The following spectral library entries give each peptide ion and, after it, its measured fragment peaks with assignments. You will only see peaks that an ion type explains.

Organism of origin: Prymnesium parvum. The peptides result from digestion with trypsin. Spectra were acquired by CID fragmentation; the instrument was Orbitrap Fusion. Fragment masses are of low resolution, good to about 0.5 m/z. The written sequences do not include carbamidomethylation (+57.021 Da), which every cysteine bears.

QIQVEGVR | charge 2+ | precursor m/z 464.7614
175.12	9	y1
214.21	5	a2
225.17	2	b2-NH3
242.16	5	b2
274.15	2	y2
331.26	23	y3
344.20	5	y6^2+
353.23	21	b3-NH3
354.22	4	b3-NH3 isotope
370.16	2	b3
452.29	20	b4-NH3
453.21	5	b4-NH3 isotope
455.78	100	p-H2O^2+
460.29	24	y4
461.25	3	y4 isotope
559.37	14	y5
560.34	4	y5 isotope
581.28	9	b5-NH3
582.35	3	b5-NH3 isotope
687.39	10	y6
688.48	3	y6 isotope
737.46	5	b7-NH3
738.41	3	b7-NH3 isotope
Conf.: near certain

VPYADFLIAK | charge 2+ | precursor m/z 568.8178
169.10	3	a2
197.16	3	b2
218.23	2	y2
331.25	2	y3
360.23	6	b3
403.20	3	a4
431.32	2	b4
470.79	8	y8^2+
519.27	100	y9^2+
546.23	6	b5
560.03	5	p-H2O^2+
591.49	5	y5
675.27	3	b6-H2O
706.44	10	y6
707.36	2	y6 isotope
777.51	15	y7
806.40	3	b7
940.54	34	y8
1037.56	5	y9
Conf.: near certain

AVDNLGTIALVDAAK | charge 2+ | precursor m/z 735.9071
404.21	26	y4
485.27	10	a5 or y5-H2O
496.23	19	b5-NH3
503.31	16	y5
513.27	41	b5
553.31	8	b6-NH3
616.45	18	y6
641.95	7	y13-H2O^2+
654.34	10	b7-NH3
687.43	57	y7
726.94	33	p-H2O^2+
766.46	10	b8-H2O
767.44	15	b8-NH3
784.50	12	b8
800.57	21	y8
838.41	8	b9-NH3
855.40	7	b9
901.57	19	y9
958.61	100	y10
968.51	9	b10
1049.59	5	b11-H2O
1067.61	14	b11
1071.65	8	y11
1185.68	4	y12
1300.74	6	y13
Conf.: near certain

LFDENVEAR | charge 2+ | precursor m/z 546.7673
233.19	35	a2
246.17	19	y2
261.20	32	b2
357.15	4	y3-H2O
375.23	29	y3
376.19	13	b3
474.27	11	y4
505.20	11	b4
537.78	22	p-H2O^2+
588.31	18	y5
589.34	6	y5 isotope
619.13	4	b5
717.35	11	y6
718.32	16	b6
719.48	6	b6 isotope
832.43	100	y7
833.37	37	y7 isotope
847.37	5	b7
Conf.: near certain